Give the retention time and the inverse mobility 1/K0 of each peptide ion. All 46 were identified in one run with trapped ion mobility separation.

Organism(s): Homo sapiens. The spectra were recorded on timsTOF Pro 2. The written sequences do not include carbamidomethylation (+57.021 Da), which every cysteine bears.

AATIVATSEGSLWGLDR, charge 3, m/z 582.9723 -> 1/K0 0.890, RT 78.8 min
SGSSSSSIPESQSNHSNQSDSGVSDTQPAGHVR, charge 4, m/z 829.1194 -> 1/K0 1.019, RT 33.5 min
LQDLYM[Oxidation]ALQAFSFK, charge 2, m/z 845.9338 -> 1/K0 1.105, RT 97.7 min
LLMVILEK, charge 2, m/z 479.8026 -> 1/K0 0.857, RT 74.6 min
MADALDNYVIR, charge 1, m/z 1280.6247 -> 1/K0 1.422, RT 66.8 min
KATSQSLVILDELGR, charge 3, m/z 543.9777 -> 1/K0 0.862, RT 70.3 min
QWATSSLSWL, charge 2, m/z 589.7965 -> 1/K0 0.925, RT 95.2 min
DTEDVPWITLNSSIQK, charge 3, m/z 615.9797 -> 1/K0 0.916, RT 84.1 min
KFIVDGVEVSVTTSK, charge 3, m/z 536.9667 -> 1/K0 0.871, RT 64.6 min
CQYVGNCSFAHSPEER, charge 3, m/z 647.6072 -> 1/K0 0.942, RT 42.0 min
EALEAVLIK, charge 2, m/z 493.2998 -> 1/K0 0.873, RT 64.7 min
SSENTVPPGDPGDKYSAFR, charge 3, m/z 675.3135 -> 1/K0 0.891, RT 50.3 min
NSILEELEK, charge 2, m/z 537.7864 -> 1/K0 0.868, RT 66.9 min
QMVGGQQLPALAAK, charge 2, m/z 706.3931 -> 1/K0 1.018, RT 59.9 min
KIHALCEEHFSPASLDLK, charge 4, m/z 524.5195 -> 1/K0 0.878, RT 58.1 min
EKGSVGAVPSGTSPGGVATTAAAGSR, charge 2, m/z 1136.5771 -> 1/K0 1.266, RT 46.1 min
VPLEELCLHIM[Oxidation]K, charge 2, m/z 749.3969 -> 1/K0 1.076, RT 66.3 min
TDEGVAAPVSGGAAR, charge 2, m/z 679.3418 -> 1/K0 0.966, RT 38.6 min
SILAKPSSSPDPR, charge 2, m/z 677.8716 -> 1/K0 1.032, RT 36.1 min
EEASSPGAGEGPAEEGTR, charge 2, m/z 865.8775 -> 1/K0 1.062, RT 31.0 min
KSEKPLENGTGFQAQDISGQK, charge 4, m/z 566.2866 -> 1/K0 0.905, RT 45.2 min
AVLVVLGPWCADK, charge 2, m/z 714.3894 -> 1/K0 1.024, RT 84.2 min
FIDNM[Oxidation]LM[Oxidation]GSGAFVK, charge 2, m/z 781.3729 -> 1/K0 1.052, RT 64.3 min
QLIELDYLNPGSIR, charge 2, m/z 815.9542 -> 1/K0 1.117, RT 86.0 min
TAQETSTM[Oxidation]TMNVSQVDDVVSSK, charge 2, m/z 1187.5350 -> 1/K0 1.297, RT 61.2 min
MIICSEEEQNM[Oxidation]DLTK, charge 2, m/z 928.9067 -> 1/K0 1.124, RT 54.3 min
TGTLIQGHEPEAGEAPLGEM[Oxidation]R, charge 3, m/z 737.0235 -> 1/K0 0.941, RT 54.3 min
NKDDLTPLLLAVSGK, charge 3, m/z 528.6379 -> 1/K0 0.865, RT 79.2 min
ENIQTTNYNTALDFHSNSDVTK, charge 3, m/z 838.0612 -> 1/K0 0.985, RT 59.4 min
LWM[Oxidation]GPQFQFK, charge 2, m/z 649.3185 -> 1/K0 0.958, RT 73.2 min
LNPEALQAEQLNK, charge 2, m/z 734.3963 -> 1/K0 1.034, RT 55.8 min
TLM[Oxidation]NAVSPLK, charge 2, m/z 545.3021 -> 1/K0 0.898, RT 48.0 min
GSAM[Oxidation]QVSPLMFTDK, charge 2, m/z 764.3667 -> 1/K0 1.032, RT 65.7 min
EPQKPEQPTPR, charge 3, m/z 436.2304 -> 1/K0 0.803, RT 28.5 min
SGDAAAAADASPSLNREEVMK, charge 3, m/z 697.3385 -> 1/K0 0.945, RT 48.7 min
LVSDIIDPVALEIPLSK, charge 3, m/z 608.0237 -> 1/K0 0.938, RT 99.6 min
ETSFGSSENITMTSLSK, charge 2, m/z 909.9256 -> 1/K0 1.141, RT 64.2 min
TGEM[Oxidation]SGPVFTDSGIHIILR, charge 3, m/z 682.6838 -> 1/K0 0.946, RT 77.1 min
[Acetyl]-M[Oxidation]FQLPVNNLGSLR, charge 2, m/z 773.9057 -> 1/K0 1.058, RT 92.7 min
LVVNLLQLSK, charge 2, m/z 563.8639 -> 1/K0 0.918, RT 79.7 min
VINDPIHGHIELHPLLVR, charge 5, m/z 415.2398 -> 1/K0 0.821, RT 67.8 min
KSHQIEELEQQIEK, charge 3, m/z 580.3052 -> 1/K0 0.853, RT 48.6 min
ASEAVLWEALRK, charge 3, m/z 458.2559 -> 1/K0 0.801, RT 64.9 min
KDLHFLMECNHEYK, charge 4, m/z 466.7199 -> 1/K0 0.824, RT 45.0 min
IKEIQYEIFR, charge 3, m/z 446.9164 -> 1/K0 0.792, RT 60.6 min
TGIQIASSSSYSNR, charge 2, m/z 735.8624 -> 1/K0 1.018, RT 45.8 min